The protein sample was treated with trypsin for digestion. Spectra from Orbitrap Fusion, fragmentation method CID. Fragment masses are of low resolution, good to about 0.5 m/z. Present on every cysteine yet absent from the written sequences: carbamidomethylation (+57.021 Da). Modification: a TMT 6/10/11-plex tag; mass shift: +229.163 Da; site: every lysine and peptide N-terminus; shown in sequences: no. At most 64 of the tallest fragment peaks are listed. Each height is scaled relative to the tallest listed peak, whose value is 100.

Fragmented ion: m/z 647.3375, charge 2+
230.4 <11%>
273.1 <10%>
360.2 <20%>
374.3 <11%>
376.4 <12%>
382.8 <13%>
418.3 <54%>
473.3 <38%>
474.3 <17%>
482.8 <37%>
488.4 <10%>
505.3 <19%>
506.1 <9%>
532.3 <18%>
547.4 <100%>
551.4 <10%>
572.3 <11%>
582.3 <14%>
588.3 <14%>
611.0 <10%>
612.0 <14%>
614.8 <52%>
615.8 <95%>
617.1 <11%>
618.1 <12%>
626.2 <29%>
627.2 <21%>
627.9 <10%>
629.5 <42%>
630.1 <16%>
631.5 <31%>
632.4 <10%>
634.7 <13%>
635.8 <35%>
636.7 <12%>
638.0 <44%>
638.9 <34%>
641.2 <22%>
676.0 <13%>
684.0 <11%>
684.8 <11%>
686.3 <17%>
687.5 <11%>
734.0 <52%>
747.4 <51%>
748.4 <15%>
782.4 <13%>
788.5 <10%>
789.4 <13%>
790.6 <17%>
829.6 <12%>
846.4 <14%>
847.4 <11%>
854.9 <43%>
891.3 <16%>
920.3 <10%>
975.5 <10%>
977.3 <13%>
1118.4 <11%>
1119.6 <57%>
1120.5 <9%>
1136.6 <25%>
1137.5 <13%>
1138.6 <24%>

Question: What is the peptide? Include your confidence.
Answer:
1) SGMLESGIDR [very strong, 99%]

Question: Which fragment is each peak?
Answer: 547.4 y(5), 1119.6 b(9), 747.4 b(5), 638.0 precursor-H2O²⁺, 505.3 b(3), 891.3 b(7), 748.4 b(5) 13C, 977.3 y(9), 789.4 y(7), 374.3 b(2), 273.1 y(2)-NH3, 1120.5 b(9) 13C

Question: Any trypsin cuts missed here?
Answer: It has none.

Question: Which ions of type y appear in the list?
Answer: y5, y7 and y9.

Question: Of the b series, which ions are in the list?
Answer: b2, b3, b5, b7 and b9.

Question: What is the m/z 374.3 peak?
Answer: The ion observed at m/z 374.3 is b(2). It represents the first 2 residues (SG), charge 1+.